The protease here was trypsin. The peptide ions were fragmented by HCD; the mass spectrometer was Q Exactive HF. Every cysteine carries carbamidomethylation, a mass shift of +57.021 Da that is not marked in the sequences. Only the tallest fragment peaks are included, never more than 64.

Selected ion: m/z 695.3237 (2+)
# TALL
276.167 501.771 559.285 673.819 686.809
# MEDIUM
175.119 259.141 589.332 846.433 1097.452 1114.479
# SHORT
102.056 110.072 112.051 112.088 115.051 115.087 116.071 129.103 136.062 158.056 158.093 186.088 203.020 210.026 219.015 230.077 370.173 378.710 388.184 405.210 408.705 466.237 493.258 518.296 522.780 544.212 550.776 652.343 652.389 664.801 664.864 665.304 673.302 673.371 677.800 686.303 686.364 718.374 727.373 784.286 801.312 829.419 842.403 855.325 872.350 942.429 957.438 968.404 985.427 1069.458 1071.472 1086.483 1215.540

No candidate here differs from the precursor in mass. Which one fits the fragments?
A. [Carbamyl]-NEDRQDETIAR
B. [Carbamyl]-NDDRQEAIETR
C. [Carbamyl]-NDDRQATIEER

B, that is, [Carbamyl]-NDDRQEAIETR. Ion types: b and y; matched: 5 for A, 15 for B and 10 for C.

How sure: probable, 90%
Assignments: 102.056 is imm(E), 112.088 is imm(R-NH3), 158.056 is b1, 158.093 is y1-NH3, 175.119 is y1, 259.141 is y2-NH3, 276.167 is y2, 388.184 is y3-NH3, 405.210 is y3, 493.258 is y8-NH3 2+, 501.771 is y8 2+, 518.296 is y4, 544.212 is b4, 550.776 is y9-NH3 2+, 559.285 is y9 2+, 589.332 is y5, 686.809 is precursor-NH3 2+, 718.374 is y6, 784.286 is b6-NH3, 801.312 is b6, 846.433 is y7, 855.325 is b7-NH3, 872.350 is b7, 957.438 is a8, 968.404 is b8-NH3, 985.427 is b8, 1086.483 is a9, 1097.452 is b9-NH3, 1114.479 is b9